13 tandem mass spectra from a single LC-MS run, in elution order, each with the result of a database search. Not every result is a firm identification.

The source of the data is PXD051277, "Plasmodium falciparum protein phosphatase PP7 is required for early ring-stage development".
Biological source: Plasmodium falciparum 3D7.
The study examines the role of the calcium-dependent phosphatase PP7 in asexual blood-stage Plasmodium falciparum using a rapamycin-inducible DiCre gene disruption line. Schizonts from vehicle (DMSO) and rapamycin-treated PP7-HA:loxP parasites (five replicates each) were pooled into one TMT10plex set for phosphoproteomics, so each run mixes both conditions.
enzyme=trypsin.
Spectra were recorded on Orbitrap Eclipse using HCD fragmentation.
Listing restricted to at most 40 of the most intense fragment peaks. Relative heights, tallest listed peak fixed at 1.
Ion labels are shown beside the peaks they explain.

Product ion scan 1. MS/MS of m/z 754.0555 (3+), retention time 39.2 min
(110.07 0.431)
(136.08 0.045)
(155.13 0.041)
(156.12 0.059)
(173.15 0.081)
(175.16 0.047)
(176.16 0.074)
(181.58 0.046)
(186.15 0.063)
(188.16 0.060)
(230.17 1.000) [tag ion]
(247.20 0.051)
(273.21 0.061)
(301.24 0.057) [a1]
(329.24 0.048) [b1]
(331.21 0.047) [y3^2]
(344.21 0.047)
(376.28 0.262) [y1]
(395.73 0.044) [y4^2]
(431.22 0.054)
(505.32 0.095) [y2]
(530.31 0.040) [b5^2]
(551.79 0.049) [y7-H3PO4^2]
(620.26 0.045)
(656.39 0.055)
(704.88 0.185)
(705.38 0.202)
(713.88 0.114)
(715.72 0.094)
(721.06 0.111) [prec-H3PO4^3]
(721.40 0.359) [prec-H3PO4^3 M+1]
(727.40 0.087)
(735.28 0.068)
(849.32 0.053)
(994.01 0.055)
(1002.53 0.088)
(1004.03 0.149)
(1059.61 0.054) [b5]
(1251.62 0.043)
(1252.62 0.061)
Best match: [+229.1629]-VEK[+229.1629]EDS[+79.9663]NEEREK[+229.1629] as its M+1 isotope (prob. 0.99)
Monoisotopic mass: 2258.1400 Da; Bond coverage: 6 of 11; Measured neutral mass: 2259.145 Da (M+1 peak); Order not shown by the fragments: E2-D5, S6-E8

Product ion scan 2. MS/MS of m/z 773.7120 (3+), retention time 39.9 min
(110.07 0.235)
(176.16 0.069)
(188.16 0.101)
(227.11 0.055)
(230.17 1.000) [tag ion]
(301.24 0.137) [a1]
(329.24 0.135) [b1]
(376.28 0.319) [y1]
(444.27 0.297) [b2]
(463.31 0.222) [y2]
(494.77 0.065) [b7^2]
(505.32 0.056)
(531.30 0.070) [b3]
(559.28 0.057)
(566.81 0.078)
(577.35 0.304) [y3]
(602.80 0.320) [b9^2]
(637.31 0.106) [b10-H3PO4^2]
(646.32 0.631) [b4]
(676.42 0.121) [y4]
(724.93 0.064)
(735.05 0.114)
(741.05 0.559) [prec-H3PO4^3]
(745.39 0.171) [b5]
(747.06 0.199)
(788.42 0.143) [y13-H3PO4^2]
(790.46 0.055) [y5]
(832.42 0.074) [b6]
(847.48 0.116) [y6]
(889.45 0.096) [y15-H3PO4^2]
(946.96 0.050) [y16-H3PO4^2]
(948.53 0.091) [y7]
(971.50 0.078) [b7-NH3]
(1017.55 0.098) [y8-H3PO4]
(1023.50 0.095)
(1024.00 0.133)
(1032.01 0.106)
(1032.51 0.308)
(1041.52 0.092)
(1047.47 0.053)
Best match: [+229.1629]-VDSDVSRTDS[+79.9663]TGNVNSK[+229.1629] (prob. 0.98)
Monoisotopic mass: 2318.1157 Da; Bond coverage: 15 of 16; Measured neutral mass: 2318.114 Da; Order not shown by the fragments: T8-D9

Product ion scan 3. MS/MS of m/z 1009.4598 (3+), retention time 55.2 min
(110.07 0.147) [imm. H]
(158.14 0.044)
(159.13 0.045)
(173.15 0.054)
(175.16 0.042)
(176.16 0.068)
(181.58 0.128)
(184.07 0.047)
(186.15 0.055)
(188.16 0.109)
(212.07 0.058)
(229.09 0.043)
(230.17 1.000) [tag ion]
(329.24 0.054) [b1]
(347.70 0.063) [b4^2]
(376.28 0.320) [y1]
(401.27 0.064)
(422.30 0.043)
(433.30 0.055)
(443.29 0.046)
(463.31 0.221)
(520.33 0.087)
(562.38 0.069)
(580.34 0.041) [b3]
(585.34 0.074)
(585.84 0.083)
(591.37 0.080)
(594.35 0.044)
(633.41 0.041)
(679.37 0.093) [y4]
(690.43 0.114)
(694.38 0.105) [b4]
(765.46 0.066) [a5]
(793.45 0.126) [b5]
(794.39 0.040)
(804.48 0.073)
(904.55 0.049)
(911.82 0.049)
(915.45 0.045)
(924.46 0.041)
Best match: [+229.1629]-VHNNVHISANSNDGTS[+79.9663]YNNGMDK[+229.1629] (prob. 0.20); or [+229.1629]-VHNNVHISANSNDGTSY[+79.9663]NNGMDK[+229.1629] (prob. 0.15); or [+229.1629]-VHNNVHISANS[+79.9663]NDGTSYNNGMDK[+229.1629] (prob. 0.15); or [+229.1629]-VHNNVHISANSNDGT[+79.9663]SYNNGMDK[+229.1629] (prob. 0.15)
The fragments leave the site open.
Measured neutral mass: 3025.358 Da

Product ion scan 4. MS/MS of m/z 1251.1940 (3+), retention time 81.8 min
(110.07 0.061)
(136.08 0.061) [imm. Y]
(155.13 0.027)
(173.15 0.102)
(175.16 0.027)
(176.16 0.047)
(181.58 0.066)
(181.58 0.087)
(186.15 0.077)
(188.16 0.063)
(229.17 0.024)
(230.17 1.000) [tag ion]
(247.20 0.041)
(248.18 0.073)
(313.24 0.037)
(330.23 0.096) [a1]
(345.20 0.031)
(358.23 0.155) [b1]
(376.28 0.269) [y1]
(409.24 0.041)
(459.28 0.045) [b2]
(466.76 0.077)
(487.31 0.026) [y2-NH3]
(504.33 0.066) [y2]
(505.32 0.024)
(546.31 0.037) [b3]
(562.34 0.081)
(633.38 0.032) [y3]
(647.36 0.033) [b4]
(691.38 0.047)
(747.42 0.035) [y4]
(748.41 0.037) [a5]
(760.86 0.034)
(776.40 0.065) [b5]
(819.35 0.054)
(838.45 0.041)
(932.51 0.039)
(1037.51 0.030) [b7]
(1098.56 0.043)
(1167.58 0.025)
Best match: [+229.1629]-QTSTEFNGT[+79.9663]YK[+229.1629]DS[+79.9663]DGDS[+79.9663]ENTENEQK[+229.1629] (prob. 0.15); or [+229.1629]-QTSTEFNGTY[+79.9663]K[+229.1629]DS[+79.9663]DGDS[+79.9663]ENTENEQK[+229.1629] (prob. 0.10); or [+229.1629]-QTSTEFNGTYK[+229.1629]DS[+79.9663]DGDS[+79.9663]ENT[+79.9663]ENEQK[+229.1629] (prob. 0.10); or [+229.1629]-QTSTEFNGTY[+79.9663]K[+229.1629]DSDGDS[+79.9663]ENT[+79.9663]ENEQK[+229.1629] (prob. 0.10)
The fragments leave the site open.
Measured neutral mass: 3750.560 Da

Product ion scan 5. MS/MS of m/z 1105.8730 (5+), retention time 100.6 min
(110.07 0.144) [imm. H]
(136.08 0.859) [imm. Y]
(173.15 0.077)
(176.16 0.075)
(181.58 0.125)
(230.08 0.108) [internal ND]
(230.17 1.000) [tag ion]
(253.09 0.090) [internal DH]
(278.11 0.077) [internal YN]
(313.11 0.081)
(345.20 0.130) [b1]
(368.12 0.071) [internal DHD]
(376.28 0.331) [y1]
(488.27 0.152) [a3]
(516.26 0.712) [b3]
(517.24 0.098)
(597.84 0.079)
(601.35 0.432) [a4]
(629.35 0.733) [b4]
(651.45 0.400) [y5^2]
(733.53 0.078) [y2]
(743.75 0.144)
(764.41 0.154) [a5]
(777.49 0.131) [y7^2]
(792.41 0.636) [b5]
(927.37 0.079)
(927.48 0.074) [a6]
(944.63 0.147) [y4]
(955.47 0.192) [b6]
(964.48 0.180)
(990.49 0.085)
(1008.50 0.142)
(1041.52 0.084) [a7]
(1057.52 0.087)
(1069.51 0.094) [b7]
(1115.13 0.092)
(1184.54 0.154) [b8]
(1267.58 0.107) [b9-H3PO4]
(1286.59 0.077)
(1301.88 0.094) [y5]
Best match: [+229.1629]-DGNIYYNDT[+79.9663]INDS[+79.9663]SNDDYGEDEADDGYNS[+79.9663]RDHDK[+229.1629]PNK[+229.1629]K[+229.1629] (prob. 0.10); or [+229.1629]-DGNIYYNDTINDS[+79.9663]S[+79.9663]NDDYGEDEADDGYNS[+79.9663]RDHDK[+229.1629]PNK[+229.1629]K[+229.1629] (prob. 0.10); or [+229.1629]-DGNIYYNDT[+79.9663]INDSS[+79.9663]NDDYGEDEADDGYNS[+79.9663]RDHDK[+229.1629]PNK[+229.1629]K[+229.1629] (prob. 0.10); or [+229.1629]-DGNIYYNDT[+79.9663]INDS[+79.9663]S[+79.9663]NDDYGEDEADDGYNSRDHDK[+229.1629]PNK[+229.1629]K[+229.1629] (prob. 0.05)
The fragments leave the site open.
Measured neutral mass: 5524.329 Da

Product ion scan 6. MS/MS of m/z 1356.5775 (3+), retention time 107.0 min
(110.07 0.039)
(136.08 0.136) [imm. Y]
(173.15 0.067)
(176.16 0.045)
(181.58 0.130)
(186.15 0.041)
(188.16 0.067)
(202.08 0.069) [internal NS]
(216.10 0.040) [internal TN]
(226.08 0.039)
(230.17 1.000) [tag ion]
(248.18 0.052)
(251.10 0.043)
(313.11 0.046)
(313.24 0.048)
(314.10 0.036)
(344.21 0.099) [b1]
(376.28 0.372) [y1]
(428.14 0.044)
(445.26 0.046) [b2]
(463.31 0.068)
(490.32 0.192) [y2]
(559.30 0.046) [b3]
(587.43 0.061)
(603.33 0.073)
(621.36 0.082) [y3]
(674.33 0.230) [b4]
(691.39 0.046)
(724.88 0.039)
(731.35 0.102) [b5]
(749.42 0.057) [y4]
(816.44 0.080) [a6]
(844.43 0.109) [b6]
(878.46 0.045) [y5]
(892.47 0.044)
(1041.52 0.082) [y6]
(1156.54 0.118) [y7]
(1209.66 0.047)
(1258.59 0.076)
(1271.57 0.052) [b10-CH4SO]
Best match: [+229.1629]-NTNDGLM[+15.9949]NDDMNSQYDS[+79.9663]ENSNLIDYEQMNK[+229.1629] as its M+1 isotope (prob. 0.20); or [+229.1629]-NTNDGLM[+15.9949]NDDMNS[+79.9663]QYDSENSNLIDYEQMNK[+229.1629] as its M+1 isotope (prob. 0.20); or [+229.1629]-NTNDGLM[+15.9949]NDDMNSQYDSENS[+79.9663]NLIDYEQMNK[+229.1629] as its M+1 isotope (prob. 0.20); or [+229.1629]-NTNDGLMNDDM[+15.9949]NS[+79.9663]QYDSENSNLIDYEQMNK[+229.1629] as its M+1 isotope (prob. 0.15)
The fragments leave the site open.
Measured neutral mass: 4066.711 Da (M+1 peak)

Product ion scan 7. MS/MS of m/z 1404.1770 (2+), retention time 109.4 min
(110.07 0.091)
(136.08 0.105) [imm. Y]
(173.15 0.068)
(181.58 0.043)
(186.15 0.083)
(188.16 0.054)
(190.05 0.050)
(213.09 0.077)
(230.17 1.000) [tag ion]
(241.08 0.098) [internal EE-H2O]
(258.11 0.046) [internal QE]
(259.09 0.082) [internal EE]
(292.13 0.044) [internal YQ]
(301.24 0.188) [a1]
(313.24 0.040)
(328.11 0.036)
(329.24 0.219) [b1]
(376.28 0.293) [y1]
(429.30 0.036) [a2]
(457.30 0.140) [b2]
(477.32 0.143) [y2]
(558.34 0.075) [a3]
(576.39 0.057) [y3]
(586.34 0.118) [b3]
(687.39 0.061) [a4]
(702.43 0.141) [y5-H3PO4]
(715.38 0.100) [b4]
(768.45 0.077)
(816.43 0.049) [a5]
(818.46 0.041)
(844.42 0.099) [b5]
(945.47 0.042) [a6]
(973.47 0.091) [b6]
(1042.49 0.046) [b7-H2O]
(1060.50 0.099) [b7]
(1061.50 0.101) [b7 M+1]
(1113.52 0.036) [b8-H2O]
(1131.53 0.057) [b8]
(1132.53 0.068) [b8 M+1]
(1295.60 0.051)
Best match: [+229.1629]-VQEEEESAYQEIVQDGS[+79.9663]VTK[+229.1629] as its M+1 isotope (prob. 0.98)
Monoisotopic mass: 2805.3363 Da; Bond coverage: 11 of 19; Measured neutral mass: 2806.339 Da (M+1 peak); Order not shown by the fragments: Y9-S17

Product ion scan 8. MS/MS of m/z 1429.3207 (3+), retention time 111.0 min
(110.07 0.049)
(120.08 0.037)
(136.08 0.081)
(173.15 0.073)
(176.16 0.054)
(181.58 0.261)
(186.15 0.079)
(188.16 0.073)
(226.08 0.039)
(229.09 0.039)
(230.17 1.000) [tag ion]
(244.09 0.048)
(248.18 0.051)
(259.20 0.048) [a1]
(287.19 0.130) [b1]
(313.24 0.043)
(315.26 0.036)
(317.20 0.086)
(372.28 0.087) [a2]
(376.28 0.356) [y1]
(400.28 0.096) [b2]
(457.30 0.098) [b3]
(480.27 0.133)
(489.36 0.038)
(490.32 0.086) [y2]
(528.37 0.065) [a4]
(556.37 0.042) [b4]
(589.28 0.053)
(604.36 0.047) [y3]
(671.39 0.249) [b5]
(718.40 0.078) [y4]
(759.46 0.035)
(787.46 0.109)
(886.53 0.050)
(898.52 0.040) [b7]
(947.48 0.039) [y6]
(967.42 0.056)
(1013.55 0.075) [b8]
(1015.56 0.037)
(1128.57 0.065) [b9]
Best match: [+229.1629]-GLGVDINDDRM[+15.9949]TT[+79.9663]NEILNEINNNNNNDNDNNNK[+229.1629] as its M+1 isotope (prob. 0.45); or [+229.1629]-GLGVDINDDRM[+15.9949]T[+79.9663]TNEILNEINNNNNNDNDNNNK[+229.1629] as its M+1 isotope (prob. 0.40)
The fragments leave the site open.
Measured neutral mass: 4284.940 Da (M+1 peak)

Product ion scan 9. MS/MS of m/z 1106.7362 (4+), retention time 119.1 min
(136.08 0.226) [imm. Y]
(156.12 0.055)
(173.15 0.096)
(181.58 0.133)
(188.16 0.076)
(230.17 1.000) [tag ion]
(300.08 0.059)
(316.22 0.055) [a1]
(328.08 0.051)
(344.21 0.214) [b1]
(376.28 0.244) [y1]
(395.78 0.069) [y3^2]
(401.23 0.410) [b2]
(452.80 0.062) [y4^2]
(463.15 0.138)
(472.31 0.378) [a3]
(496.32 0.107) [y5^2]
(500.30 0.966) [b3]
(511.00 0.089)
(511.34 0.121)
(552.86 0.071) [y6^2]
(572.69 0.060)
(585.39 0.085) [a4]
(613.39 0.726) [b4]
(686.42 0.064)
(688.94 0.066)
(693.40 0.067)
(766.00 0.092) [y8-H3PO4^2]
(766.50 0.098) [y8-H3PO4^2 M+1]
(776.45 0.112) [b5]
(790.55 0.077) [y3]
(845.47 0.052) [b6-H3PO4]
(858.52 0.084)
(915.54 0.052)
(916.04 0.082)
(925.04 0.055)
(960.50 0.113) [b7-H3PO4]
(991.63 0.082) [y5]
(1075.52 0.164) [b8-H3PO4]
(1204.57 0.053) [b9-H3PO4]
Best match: [+229.1629]-NGVIYS[+79.9663]DDEENDDS[+79.9663]DDLLDS[+79.9663]DK[+229.1629]S[+79.9663]ISNGK[+229.1629]K[+229.1629] (prob. 0.95)
Monoisotopic mass: 4422.9131 Da; Bond coverage: 10 of 28; Measured neutral mass: 4422.916 Da; Order not shown by the fragments: S6-S23, G27-K28

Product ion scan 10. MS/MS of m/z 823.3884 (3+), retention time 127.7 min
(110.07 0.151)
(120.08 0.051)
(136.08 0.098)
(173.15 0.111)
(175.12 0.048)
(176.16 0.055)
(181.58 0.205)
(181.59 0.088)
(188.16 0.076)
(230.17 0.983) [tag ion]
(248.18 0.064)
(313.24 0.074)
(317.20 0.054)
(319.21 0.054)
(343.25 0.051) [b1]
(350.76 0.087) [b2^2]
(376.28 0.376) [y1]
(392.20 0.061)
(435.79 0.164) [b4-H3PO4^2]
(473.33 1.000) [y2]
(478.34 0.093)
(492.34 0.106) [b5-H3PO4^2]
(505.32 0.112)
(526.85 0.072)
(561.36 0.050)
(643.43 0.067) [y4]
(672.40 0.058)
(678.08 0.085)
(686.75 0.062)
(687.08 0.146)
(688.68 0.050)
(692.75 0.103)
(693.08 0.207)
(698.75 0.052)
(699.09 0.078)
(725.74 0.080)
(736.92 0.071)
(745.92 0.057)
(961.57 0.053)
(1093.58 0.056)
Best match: [+229.1629]-LK[+229.1629]TS[+79.9663]IS[+79.9663]S[+79.9663]S[+79.9663]ENGIPK[+229.1629] (prob. 0.75); or [+229.1629]-LK[+229.1629]T[+79.9663]SIS[+79.9663]S[+79.9663]S[+79.9663]ENGIPK[+229.1629] (prob. 0.25)
The fragments leave the site open.
Measured neutral mass: 2467.143 Da

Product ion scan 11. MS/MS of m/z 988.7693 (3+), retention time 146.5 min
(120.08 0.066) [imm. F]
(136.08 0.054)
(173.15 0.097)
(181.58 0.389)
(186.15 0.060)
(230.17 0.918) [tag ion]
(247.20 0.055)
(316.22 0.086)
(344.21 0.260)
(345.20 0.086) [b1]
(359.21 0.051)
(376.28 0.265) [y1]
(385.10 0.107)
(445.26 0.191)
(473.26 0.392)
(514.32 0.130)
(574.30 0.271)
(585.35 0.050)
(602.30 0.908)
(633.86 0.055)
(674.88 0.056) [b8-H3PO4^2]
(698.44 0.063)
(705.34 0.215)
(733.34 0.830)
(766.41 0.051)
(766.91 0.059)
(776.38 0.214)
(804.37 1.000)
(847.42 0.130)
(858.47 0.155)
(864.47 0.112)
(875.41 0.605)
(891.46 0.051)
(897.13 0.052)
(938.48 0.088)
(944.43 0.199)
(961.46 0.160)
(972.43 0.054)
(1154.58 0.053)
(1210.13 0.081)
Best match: [+229.1629]-DTFS[+79.9663]LK[+229.1629]DTNS[+79.9663]VEDIAS[+79.9663]S[+79.9663]K[+229.1629] (prob. 0.20); or [+229.1629]-DT[+79.9663]FSLK[+229.1629]DTNS[+79.9663]VEDIAS[+79.9663]S[+79.9663]K[+229.1629] (prob. 0.15); or [+229.1629]-DTFSLK[+229.1629]DT[+79.9663]NS[+79.9663]VEDIAS[+79.9663]S[+79.9663]K[+229.1629] (prob. 0.05)
The fragments leave the site open.
Measured neutral mass: 2963.286 Da

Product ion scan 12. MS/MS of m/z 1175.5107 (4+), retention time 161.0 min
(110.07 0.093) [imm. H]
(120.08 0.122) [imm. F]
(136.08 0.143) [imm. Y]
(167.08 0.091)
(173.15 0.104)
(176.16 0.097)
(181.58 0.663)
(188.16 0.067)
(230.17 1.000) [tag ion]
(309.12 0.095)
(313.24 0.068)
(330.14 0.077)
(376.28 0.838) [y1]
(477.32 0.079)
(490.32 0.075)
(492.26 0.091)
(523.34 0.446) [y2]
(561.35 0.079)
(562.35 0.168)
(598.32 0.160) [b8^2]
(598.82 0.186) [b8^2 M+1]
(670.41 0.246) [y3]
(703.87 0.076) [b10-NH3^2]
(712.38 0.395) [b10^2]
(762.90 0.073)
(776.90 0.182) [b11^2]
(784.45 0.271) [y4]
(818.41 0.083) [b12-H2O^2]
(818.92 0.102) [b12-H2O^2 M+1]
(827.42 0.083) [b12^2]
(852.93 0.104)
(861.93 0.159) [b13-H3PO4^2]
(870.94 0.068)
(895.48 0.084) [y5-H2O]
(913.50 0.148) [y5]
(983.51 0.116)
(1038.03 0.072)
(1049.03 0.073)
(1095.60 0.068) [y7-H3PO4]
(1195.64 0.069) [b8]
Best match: [+229.1629]-LNRNTHTELDETS[+79.9663]IQNNLDS[+79.9663]PYDDDSES[+79.9663]LENFFK[+229.1629] (prob. 0.25); or [+229.1629]-LNRNTHTELDETSIQNNLDS[+79.9663]PYDDDS[+79.9663]ES[+79.9663]LENFFK[+229.1629] (prob. 0.15); or [+229.1629]-LNRNTHTELDET[+79.9663]SIQNNLDS[+79.9663]PYDDDSES[+79.9663]LENFFK[+229.1629] (prob. 0.10); or [+229.1629]-LNRNTHTELDETSIQNNLDS[+79.9663]PY[+79.9663]DDDSES[+79.9663]LENFFK[+229.1629] (prob. 0.05)
The fragments leave the site open.
Measured neutral mass: 4698.014 Da

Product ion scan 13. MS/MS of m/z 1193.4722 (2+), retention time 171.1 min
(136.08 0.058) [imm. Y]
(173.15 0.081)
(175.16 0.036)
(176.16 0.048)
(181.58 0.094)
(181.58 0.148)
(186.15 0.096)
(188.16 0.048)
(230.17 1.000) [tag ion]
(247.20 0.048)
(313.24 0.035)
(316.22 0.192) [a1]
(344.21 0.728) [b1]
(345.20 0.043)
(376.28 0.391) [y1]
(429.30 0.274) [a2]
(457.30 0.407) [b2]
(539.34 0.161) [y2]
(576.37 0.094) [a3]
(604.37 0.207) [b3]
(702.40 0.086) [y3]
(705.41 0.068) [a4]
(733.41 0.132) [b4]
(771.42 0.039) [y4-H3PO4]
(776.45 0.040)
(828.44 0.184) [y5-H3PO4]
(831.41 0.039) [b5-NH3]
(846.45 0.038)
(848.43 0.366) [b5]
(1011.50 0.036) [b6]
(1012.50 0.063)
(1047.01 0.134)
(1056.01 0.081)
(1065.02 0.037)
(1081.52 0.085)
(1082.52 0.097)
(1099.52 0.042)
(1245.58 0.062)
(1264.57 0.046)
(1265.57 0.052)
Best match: [+229.1629]-NLFEDYS[+79.9663]S[+79.9663]DGS[+79.9663]YYK[+229.1629] (prob. 0.90)
Monoisotopic mass: 2384.9298 Da; Bond coverage: 9 of 13; Measured neutral mass: 2384.930 Da; Order not shown by the fragments: S7-S11